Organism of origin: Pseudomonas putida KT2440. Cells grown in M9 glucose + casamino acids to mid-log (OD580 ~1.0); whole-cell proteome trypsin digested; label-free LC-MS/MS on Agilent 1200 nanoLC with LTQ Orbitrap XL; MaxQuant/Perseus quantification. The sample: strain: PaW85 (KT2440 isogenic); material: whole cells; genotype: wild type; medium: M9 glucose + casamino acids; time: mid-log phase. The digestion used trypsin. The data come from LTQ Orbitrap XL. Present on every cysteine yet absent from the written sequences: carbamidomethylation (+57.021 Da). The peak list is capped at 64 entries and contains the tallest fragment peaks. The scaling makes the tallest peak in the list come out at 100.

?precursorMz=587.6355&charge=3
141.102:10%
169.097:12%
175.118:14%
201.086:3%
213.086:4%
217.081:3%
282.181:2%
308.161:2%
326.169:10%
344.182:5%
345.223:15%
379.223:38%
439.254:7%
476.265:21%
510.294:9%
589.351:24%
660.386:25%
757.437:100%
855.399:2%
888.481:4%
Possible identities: {"ETIIAESEMPALMGLR": 0.99}
Modifications: none; Calculated monoisotopic mass: 1759.8848 Da; Error: -0.1 ppm; Matched intensity: 99%; Backbone bonds with an ion: 8 of 15; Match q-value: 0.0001; Protein match: Adenosylhomocysteinase (ahcY, A5WA09); Protein positions: 27-42; Taxon: Pseudomonas putida; Observed mass: 1759.885 Da; Order taken from the database: E1-I3, I4-E8, G14-L15
Peaks accounted for: 141.10 [PA-CO internal]; 169.10 [PA internal]; 175.12 [y1]; 201.09 [AE internal]; 213.09 [b2-H2O]; 217.08 [ES internal]; 282.18 [PAL internal]; 326.17 [b3-H2O]; 344.18 [b3]; 345.22 [y3]; 379.22 [y7++]; 439.25 [b4-H2O]; 476.27 [y4]; 510.29 [b5-H2O]; 589.35 [y5]; 660.39 [y6]; 757.44 [y7]; 855.40 [b8-H2O]; 888.48 [y8]